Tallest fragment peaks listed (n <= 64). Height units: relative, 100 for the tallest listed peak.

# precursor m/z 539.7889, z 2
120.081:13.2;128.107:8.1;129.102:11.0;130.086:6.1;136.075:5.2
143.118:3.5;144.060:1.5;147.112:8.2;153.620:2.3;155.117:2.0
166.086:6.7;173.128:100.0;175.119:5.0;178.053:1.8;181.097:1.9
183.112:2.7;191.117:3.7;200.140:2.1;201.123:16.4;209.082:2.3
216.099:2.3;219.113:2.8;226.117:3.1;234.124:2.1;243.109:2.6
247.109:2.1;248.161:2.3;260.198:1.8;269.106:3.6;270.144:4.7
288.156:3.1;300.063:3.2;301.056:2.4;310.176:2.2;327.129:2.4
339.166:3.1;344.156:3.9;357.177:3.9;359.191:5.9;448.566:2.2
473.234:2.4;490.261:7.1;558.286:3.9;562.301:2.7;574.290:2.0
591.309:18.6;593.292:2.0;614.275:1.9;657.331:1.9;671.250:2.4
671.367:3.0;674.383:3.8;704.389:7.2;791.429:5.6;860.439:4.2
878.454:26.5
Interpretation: SISSITNQTK (0.99)
Mods: none; Elemental formula: C44H79N13O18; Theoretical neutral mass: 1077.5666 Da; Precursor mass error: -3.1 ppm; Bond coverage: 7 of 9; Neutral mass: 1077.563 Da
Ions assigned:
a2 173.128
y8 878.454
y5 591.309
b2 201.123
y1-H2O 129.102
y1 147.112
y6 704.389
y4 490.261
y1-NH3 130.086
y3-NH3 359.191
y7 791.429
b3-H2O 270.144
y8-H2O 860.439
b4-H2O 357.177
int(TNQ) 344.156
b3 288.156
b2-H2O 183.112
int(NQ) 243.109
y4-NH3 473.234
int(TN) 216.099
y2 248.161
y5-NH3 574.290

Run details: Recorded for this sample: organism: Clostridium kluyveri-dominated enrichment culture; material: cell pellet; medium: mineral medium. Protease used: trypsin. Fragmentation by HCD; spectra measured on Q Exactive.